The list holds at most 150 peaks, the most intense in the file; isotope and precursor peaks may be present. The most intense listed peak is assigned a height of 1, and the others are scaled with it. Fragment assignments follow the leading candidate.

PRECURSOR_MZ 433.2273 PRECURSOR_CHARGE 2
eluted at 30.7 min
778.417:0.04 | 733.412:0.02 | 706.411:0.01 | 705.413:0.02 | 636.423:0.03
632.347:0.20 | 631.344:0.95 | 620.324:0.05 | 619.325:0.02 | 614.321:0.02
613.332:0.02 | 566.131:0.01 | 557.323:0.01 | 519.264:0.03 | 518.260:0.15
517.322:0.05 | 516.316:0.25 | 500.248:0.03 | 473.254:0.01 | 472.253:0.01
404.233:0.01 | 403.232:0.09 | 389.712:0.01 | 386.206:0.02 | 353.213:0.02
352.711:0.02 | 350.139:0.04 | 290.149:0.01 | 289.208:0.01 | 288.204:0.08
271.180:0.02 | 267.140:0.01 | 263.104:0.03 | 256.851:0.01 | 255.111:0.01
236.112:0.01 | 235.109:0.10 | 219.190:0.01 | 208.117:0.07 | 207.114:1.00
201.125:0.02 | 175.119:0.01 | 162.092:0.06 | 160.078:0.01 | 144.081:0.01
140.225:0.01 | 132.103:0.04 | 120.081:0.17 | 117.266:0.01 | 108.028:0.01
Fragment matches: y1 +R 175.119, y2 +I 288.204, y4 +VE 516.316, y5 +D 631.344, y6 +F 778.417, y6(2+) 389.712, b2 +SF 235.109, b3 +D 350.139, y2-NH3 271.180, y5-H2O 613.332, y5-NH3 614.321, a2 207.114, internal-FD 263.104, imm(F) 120.081, a2 iso1 208.117, b2 iso1 236.112, y2 iso1 289.208, y4 iso1 517.322, y5 iso1 632.347
Shortlist:
- SFDVEIR, probability 0.98
PTMs: none; Residues whose order the peaks leave open: V4-E5

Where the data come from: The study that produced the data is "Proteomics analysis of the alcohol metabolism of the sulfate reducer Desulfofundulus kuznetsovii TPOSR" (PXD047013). The sample was sourced from Desulfofundulus sp. TPOSR. Cell pellets sonicated in Tris-HCl, reduced (DTT), denatured (urea), alkylated (acrylamide), protein aggregation capture on magnetic beads, trypsin digestion, C8 cleanup; nanoLC C18 50 min gradient, Orbitrap Exploris 480 MS/MS, label-free quantification. Proteolysis: trypsin. The fragmentation method was HCD, and the measurements were made on Orbitrap Exploris 480.